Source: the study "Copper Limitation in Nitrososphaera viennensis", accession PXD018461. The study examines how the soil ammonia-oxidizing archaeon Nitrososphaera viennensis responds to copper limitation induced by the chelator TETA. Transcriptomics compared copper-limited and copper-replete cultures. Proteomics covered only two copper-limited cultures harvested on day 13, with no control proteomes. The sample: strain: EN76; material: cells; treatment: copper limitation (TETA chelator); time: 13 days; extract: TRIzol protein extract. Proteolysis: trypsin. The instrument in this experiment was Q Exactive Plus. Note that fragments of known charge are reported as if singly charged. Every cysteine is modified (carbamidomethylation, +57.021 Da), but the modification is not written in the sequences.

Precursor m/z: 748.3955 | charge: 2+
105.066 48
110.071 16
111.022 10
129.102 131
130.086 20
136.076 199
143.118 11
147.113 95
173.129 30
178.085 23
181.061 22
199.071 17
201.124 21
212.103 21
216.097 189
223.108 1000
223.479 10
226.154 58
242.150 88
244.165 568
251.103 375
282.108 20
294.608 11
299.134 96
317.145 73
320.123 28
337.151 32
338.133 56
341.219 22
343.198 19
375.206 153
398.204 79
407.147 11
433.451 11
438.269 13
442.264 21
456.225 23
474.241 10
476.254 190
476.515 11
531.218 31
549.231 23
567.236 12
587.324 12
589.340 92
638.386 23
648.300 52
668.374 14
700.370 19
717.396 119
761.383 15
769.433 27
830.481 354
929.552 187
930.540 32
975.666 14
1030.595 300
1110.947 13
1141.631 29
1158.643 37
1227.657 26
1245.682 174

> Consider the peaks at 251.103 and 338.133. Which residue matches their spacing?
For a gap of 87.030, the match is serine (S), with residue mass 87.032.

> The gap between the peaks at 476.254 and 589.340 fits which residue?
gap=113.086; residue=leucine or isoleucine (L/I); residue mass=113.084

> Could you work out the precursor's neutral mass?
1494.776 Da, calculated as (m/z − 1.00728) × 2.

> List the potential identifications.
1. SYSQTVIQITMPK | high

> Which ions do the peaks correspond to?
223.108 is a2, 244.165 is y2, 251.103 is b2, 830.481 is y7, 1030.595 is y9, 136.076 is Y immonium, 476.254 is y4, 216.097 is internal-SQ, 929.552 is y8, 1245.682 is y11, 375.206 is y3, 129.102 is y1-H2O, 717.396 is y6, 299.134 is internal-SQT-H2O, 147.113 is y1, 589.340 is y5, 242.150 is internal-IQ, 317.145 is internal-SQT, 226.154 is y2-H2O, 338.133 is b3, 648.300 is b6-H2O, 1158.643 is y10, 173.129 is internal-TV-CO, 1141.631 is y10-NH3, 320.123 is b3-H2O, 549.231 is b5-H2O, 341.219 is internal-VIQ, 201.124 is internal-TV, 442.264 is internal-QTVI, 130.086 is y1-NH3, 700.370 is y6-NH3, 343.198 is internal-QIT, 761.383 is b7-H2O, 567.236 is b5, 474.241 is internal-QITM

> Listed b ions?
b2, b3 and b5.

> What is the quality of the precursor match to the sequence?
+0.8 ppm, based on a calculated m/z of 748.3949.

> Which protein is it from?
Uncharacterized protein (NVIE_010520, A0A060HF58), residues 73 to 85.